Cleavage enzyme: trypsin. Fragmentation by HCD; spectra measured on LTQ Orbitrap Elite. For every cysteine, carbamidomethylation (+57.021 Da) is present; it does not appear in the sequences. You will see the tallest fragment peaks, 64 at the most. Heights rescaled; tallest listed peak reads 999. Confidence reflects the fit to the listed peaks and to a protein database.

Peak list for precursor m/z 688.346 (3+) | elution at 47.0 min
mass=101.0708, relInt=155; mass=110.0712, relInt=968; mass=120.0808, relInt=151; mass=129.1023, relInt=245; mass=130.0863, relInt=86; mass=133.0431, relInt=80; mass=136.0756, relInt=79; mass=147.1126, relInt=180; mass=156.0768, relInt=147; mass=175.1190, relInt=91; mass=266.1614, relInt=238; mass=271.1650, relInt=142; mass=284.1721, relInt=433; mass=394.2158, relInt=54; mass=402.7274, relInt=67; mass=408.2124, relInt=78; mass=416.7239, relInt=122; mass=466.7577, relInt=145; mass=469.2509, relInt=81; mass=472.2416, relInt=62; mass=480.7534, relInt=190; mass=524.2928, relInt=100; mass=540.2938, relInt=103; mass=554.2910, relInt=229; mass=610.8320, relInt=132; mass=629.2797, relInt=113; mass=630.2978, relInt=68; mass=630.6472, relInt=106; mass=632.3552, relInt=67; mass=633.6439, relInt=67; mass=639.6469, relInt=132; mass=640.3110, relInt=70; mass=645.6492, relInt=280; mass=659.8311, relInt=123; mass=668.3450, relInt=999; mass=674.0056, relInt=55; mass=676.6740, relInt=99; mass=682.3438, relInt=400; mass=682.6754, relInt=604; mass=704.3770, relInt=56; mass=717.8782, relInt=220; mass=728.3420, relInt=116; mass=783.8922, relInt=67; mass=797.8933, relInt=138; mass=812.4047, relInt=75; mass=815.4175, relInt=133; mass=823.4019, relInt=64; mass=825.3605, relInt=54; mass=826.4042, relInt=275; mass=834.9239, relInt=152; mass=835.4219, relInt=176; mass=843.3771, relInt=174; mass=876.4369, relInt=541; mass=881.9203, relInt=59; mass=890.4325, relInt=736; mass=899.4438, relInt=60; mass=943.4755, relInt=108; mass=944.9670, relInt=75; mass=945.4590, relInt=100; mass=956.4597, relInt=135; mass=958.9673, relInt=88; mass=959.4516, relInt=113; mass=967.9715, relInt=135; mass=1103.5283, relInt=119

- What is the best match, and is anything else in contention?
  #1 RRVEYQQFLDVCGQHK (near certain)

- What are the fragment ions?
  Q immonium at 101.07, H immonium at 110.07, F immonium at 120.08, y1-H2O at 129.10, y1-NH3 at 130.09, C(cam) immonium at 133.04, Y immonium at 136.08, y1 at 147.11, y2-H2O at 266.16, b4^2 at 271.17, y2 at 284.17, b6-NH3^2 at 408.21, b6^2 at 416.72, y4 at 469.25, b7-NH3^2 at 472.24, b7^2 at 480.75, b4-NH3 at 524.29, b8^2 at 554.29, b9^2 at 610.83, y5 at 629.28, b10-NH3^2 at 659.83, b10^2 at 668.35, parent-H2O^3 at 682.34, parent-NH3^3 at 682.68, b5 at 704.38, b11^2 at 717.88, b12^2 at 797.89, b6-NH3 at 815.42, y7-H2O at 825.36, b13^2 at 826.40, y7 at 843.38, b14-NH3^2 at 881.92, b14^2 at 890.43, b7-NH3 at 943.48, y15-H2O^2 at 944.97, y15-NH3^2 at 945.46, y8 at 956.46, b15^2 at 958.97, y9 at 1103.53

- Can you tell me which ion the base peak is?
  The peak at m/z 668.3450 belongs to b10^2, i.e. the first 10 residues (RRVEYQQFLD), charge 2+.

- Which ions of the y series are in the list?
  y1, y2, y4, y5, y7, y8 and y9.

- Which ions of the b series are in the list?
  b4, b5, b6, b7, b8, b9, b10, b11, b12, b13, b14 and b15.